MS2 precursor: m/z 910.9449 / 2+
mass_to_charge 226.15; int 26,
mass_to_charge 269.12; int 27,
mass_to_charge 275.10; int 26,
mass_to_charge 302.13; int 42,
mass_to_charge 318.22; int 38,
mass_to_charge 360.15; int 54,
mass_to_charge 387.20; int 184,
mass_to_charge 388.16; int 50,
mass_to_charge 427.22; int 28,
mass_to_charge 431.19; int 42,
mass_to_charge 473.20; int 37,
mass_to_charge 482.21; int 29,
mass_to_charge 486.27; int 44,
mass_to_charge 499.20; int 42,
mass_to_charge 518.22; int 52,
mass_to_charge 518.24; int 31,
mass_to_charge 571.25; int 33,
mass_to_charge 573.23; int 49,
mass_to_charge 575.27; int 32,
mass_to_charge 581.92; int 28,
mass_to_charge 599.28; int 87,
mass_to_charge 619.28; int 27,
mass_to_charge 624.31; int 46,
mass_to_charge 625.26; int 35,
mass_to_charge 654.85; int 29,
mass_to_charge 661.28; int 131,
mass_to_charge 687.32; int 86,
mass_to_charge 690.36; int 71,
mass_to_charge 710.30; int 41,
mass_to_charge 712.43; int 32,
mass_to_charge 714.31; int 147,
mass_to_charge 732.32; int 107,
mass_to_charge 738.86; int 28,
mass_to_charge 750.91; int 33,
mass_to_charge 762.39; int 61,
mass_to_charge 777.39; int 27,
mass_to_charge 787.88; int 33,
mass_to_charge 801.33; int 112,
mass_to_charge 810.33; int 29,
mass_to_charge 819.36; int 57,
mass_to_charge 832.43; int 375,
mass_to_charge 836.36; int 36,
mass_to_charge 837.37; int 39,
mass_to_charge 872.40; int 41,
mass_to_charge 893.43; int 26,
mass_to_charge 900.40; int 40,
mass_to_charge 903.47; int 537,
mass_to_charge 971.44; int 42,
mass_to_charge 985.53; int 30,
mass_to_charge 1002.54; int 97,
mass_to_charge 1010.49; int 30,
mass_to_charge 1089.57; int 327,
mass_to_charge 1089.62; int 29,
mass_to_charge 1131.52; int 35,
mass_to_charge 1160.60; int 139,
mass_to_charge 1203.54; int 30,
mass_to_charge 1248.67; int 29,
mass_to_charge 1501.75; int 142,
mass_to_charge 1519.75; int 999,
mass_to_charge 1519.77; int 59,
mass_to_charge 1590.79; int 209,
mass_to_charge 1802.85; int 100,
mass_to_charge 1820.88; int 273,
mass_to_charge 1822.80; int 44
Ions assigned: [(387.20, "y3 +PDR"), (486.27, "y4 +V"), (712.43, "y6 +LL"), (985.53, "y9 +SDA"), (388.16, "b3 +C(cam)QV"), (836.36, "b7"), (1820.88, "p"), (837.37, "b7 M+1")]
Suggested sequence: C(cam)QVGEYVSDALLVPDR
Posterior probability: 0.90
Could also be: none found
Modified residues: carbamidomethylation on C1; Calculated monoisotopic mass: 1819.8774 Da; Precursor error: -1.2 ppm; Explained intensity: 12%; Cleavages seen: 5 of 15; Protein: Amyloid beta precursor like protein 1 isoform X1 (LOC106605617, A0A1S3RXF3); Position in protein: 124-139; Neutral mass: 1819.875 Da; Order not shown by the fragments: C1-V3, G4-V7, S8-A10, P14-R16

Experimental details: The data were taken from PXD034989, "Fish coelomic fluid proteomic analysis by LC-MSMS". Digestion of the proteins employed trypsin. Spectrometer: timsTOF Pro.